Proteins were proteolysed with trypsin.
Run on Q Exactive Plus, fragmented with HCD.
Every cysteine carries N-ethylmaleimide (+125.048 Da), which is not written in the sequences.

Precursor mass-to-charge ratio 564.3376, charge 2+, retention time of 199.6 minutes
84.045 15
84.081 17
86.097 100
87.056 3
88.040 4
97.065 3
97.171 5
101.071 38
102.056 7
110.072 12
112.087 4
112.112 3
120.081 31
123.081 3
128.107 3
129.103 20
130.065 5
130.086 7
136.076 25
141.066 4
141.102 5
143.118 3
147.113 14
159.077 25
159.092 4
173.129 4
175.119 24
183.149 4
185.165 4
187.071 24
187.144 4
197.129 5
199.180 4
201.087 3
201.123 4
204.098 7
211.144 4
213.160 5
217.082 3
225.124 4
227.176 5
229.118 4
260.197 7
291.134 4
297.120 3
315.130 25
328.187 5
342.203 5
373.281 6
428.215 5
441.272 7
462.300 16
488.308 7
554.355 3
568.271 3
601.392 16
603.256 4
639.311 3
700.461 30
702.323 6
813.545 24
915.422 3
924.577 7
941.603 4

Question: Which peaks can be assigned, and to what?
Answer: 147.113 is y1 +K; 260.197 is y2 +L; 373.281 is y3 +L; 488.308 is y4 +D; 601.392 is y5 +L; 700.461 is y6 +V; 813.545 is y7 +I; 941.603 is y8 +Q; 187.071 is b2 +DA; 315.130 is b3 +Q; 428.215 is b4 +I; 129.103 is y1-H2O; 130.086 is y1-NH3; 924.577 is y8-NH3; 462.300 is y8-H2O^2; 297.120 is b3-H2O; 88.040 is a1; 159.077 is a2; 185.165 is internal-IV-CO; 199.180 is internal-LL-CO; 201.123 is internal-LD-CO; 213.160 is internal-IV; 227.176 is internal-LL; 229.118 is internal-LD; 328.187 is internal-VLD; 342.203 is internal-LDL; 441.272 is internal-IVLD; 84.045 is immonium Q-NH3; 84.081 is immonium K-NH3; 86.097 is immonium L/I; 101.071 is immonium Q

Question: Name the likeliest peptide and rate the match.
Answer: DAQIVLDLLK
Probability correct: 99%

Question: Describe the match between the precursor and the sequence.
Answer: The computed m/z is 564.3372; the error is therefore +0.8 ppm.